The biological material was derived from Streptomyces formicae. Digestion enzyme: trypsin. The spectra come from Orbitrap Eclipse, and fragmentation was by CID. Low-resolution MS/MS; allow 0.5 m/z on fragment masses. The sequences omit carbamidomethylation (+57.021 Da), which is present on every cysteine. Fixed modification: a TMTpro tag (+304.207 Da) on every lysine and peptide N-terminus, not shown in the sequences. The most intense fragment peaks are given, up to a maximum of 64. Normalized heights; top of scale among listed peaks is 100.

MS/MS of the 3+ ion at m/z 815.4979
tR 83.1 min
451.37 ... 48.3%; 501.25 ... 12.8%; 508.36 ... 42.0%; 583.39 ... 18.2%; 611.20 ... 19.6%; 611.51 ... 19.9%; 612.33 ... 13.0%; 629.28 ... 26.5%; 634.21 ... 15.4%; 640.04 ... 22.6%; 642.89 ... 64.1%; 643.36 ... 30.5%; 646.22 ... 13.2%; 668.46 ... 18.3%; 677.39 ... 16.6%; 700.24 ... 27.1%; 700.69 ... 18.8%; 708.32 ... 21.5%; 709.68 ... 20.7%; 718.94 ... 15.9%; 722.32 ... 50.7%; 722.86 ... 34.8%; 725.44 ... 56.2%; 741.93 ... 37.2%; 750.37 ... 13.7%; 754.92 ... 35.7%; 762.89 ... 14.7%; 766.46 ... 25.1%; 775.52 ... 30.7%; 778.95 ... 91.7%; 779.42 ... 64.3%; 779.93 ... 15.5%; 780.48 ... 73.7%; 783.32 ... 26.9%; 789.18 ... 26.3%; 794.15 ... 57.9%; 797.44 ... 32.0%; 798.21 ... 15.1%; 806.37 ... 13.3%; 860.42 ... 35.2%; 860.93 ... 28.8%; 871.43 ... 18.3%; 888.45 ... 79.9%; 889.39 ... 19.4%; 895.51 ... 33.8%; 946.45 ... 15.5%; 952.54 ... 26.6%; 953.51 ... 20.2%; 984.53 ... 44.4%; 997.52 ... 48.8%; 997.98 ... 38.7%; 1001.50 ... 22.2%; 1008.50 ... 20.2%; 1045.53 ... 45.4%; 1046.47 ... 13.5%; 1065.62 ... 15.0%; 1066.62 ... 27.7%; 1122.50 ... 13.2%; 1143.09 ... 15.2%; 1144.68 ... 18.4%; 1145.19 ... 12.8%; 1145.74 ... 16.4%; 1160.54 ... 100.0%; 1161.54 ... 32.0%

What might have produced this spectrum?
KVTEVLGTLDTDLK
How sure: very strong, 99%
Not ruled out: nothing close

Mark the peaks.
780.48 -> y4, 997.52 -> b13++, 451.37 -> y1, 754.92 -> y11++, 895.51 -> y5, 775.52 -> b9++, 1066.62 -> b4, 640.04 -> b6++, 1008.50 -> y6, 668.46 -> b7++, 583.39 -> b5++, 718.94 -> b8++